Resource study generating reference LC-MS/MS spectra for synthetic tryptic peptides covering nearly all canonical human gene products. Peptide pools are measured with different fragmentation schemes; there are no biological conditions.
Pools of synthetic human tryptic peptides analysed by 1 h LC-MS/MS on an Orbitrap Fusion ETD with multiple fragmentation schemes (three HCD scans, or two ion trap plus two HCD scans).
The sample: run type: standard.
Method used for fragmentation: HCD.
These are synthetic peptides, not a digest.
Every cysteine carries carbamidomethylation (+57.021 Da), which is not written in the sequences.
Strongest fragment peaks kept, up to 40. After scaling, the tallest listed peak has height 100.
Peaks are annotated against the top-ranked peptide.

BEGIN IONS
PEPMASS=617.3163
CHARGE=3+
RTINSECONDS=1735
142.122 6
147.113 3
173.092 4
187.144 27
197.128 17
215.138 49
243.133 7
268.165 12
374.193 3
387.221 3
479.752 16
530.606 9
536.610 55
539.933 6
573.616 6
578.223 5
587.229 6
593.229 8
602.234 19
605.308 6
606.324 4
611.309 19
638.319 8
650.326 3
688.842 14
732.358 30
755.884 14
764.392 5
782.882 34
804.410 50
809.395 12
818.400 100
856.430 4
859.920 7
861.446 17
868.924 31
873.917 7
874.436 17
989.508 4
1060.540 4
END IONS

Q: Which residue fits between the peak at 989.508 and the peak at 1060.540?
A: The peaks are 71.032 apart, matching alanine (A) with residue mass 71.037.

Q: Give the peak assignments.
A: 147.113: y1, 268.165: y4++, 989.508: y8, 1060.540: y9, 638.319: y11++, 688.842: y12++, 732.358: y13++, 782.882: y14++, 818.400: y15++, 868.924: y16++, 215.138: b2, 387.221: b4, 809.395: y15-H2O++, 859.920: y16-H2O++, 197.128: b2-H2O, 187.144: a2, 611.309: parent-H2O+++, 173.092: int(TA)

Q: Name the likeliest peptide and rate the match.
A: LTATSTSQATDHTFLQK
How sure: 99%
Next best: none found

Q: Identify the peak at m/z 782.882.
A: The peak at m/z 782.882 is assigned to y14++, which represents the last 14 residues (TSTSQATDHTFLQK), charge 2+.